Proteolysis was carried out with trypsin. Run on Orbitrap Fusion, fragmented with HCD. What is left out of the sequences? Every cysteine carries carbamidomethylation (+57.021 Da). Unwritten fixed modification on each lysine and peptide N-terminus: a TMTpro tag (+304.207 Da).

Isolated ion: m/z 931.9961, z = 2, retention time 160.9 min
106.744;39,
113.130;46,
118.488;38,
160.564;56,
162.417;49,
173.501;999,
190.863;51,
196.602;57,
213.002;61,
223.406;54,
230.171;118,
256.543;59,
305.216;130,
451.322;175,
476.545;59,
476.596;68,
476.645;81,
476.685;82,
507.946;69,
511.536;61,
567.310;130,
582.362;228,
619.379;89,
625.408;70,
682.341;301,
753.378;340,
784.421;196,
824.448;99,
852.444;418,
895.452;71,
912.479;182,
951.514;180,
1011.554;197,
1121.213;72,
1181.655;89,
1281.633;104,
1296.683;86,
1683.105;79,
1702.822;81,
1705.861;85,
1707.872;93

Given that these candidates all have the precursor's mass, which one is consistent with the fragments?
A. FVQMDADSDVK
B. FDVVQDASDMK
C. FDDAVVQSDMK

FDDAVVQSDMK, choice C.

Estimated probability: 99%
Assignments:
- 451.322: y1
- 582.362: y2
- 784.421: y4
- 912.479: y5
- 1011.554: y6
- 1181.655: y8
- 1296.683: y9
- 567.310: b2
- 682.341: b3
- 753.378: b4
- 852.444: b5
- 951.514: b6
- 1281.633: b9
- 895.452: y5-NH3
- 824.448: a5
- 305.216: tag ion